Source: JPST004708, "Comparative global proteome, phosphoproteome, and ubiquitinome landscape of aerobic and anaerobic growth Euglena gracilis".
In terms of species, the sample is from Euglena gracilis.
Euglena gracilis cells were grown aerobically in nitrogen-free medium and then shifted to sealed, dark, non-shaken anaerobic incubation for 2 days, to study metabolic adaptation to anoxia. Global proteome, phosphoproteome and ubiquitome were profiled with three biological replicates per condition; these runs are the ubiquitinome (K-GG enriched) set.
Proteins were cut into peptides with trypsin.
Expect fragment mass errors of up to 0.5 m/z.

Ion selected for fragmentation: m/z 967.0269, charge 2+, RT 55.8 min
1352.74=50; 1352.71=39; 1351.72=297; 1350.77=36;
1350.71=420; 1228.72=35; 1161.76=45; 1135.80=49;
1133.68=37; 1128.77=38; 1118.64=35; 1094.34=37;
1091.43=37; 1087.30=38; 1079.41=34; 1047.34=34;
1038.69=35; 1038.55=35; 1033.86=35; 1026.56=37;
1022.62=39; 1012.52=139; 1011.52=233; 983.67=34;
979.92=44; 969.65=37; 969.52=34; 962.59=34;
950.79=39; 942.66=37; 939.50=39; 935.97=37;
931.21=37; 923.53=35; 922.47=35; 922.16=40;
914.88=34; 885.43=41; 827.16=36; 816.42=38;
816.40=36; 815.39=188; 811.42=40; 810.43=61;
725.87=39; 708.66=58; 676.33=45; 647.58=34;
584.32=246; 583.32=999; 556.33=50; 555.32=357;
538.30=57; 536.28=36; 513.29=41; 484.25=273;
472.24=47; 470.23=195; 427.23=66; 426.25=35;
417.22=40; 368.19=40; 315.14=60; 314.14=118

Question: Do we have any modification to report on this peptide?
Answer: No.

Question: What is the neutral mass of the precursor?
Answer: From (m/z − 1.00728) × 2 we get 1932.039 Da.

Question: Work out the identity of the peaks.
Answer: 417.22 y3, 815.39 y6, 1011.52 y8, 1350.71 y11, 810.43 y14 2+, 314.14 b3, 427.23 b4, 484.25 b5, 583.32 b6, 922.47 b9, 1118.64 b11, 555.32 a6, 584.32 b6 isotope, 816.40 y6 isotope, 1012.52 y8 isotope

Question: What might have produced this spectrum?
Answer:
1. LAELGVPELPVPWDEIR, 0.99